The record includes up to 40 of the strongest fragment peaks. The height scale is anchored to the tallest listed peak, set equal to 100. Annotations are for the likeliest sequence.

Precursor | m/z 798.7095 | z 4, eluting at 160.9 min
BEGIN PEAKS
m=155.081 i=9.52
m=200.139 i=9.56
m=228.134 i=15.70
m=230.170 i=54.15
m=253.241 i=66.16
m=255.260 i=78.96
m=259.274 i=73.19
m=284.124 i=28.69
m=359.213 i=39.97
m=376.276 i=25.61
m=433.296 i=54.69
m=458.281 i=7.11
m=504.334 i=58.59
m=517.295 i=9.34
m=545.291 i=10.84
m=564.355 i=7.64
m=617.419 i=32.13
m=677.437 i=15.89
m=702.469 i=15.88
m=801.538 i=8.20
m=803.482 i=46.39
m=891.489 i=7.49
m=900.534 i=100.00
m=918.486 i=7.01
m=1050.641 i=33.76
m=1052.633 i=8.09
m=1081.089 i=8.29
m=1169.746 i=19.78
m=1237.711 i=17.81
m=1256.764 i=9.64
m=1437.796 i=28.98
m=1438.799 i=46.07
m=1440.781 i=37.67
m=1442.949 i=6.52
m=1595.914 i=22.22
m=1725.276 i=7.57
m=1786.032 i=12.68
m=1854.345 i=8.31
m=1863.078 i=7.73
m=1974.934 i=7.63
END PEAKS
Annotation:
376.276	y1
433.296	y2
504.334	y3
617.419	y4
803.482	y6
900.534	y7
458.281	b2
284.124	internal PGE
230.170	intact tag
Peptide call: (tmt)-IDMLK(tmt)K(tmt)TEEAC(cam)ATLPGELAGK(tmt) (0.90)
Modified residues: a TMT 6/10/11-plex tag on the N-terminus, a TMT 6/10/11-plex tag on K5, a TMT 6/10/11-plex tag on K6, carbamidomethylation on C11 and a TMT 6/10/11-plex tag on K21
Chemical formula: C129[13C]16H247N29[15N]4O41S2
Precursor mass error: -0.9 ppm
Backbone bonds with an ion: 7 of 20
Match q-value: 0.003
From protein: Arginine kinase (MGAL_10B039074, A0A8B6G3L2)
Protein's organism: Mytilus galloprovincialis
Neutral mass: 3190.809 Da
Stretches of unproven order: I1-D2, M3-L14, G16-E17

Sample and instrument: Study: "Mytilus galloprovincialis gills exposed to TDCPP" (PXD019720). Biological source: Mytilus galloprovincialis. The sample: run type: fraction series; material: gills; mixed conditions: control, solvent control (acetone) and TDCPP 10 µg/L at 7 and 28 days; extract: high pH reversed-phase peptide fraction; fraction: fraction 6. Enzyme: trypsin. MS instrument: LTQ Orbitrap Elite.